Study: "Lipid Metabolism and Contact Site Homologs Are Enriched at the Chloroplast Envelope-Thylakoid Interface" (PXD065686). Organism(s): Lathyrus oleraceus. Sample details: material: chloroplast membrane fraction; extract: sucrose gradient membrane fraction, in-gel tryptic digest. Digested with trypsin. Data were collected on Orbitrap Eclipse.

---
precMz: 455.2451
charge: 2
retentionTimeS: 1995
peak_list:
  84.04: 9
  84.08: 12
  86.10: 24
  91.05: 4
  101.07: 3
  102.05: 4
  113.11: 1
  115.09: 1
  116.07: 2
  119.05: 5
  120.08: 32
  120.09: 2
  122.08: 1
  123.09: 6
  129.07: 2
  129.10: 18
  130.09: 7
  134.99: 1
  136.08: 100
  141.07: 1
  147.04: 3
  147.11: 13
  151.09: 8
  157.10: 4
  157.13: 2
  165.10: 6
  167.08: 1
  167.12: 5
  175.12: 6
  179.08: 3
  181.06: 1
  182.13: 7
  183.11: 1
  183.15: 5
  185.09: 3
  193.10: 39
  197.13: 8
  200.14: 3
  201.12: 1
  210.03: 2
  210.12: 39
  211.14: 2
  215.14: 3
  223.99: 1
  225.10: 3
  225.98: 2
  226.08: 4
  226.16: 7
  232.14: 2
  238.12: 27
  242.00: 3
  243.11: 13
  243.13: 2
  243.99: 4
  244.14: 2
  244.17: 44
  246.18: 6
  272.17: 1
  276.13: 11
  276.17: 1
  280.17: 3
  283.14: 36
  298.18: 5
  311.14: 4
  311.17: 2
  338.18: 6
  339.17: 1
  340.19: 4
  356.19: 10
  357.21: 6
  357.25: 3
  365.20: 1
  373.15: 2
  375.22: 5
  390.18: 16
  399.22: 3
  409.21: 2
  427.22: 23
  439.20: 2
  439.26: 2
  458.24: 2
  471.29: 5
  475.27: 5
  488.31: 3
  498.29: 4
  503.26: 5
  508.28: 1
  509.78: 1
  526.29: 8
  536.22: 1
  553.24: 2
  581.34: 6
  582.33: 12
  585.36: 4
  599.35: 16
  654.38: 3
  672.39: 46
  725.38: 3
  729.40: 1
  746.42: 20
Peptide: YFQNIPK [0.50]; YFQNLPK [0.50]
Fragment assignments for the first candidate: y1 (147.11), y2 (244.17), y3 (357.25), y4 (471.29), y5 (599.35), y6 (746.42), b2 (311.14), b3 (439.20), b4 (553.24), y1-H2O (129.10), y1-NH3 (130.09), y2-H2O (226.16), y5-NH3 (582.33), y6-NH3 (729.40), y6-NH3^2 (365.20), b4-NH3 (536.22), a2 (283.14), QNI internal (356.19), FQN internal (390.18), FQNI internal (503.26), Q-NH3 immonium (84.04), K-NH3 immonium (84.08), L/I immonium (86.10), Q immonium (101.07), F immonium (120.08), Y immonium (136.08)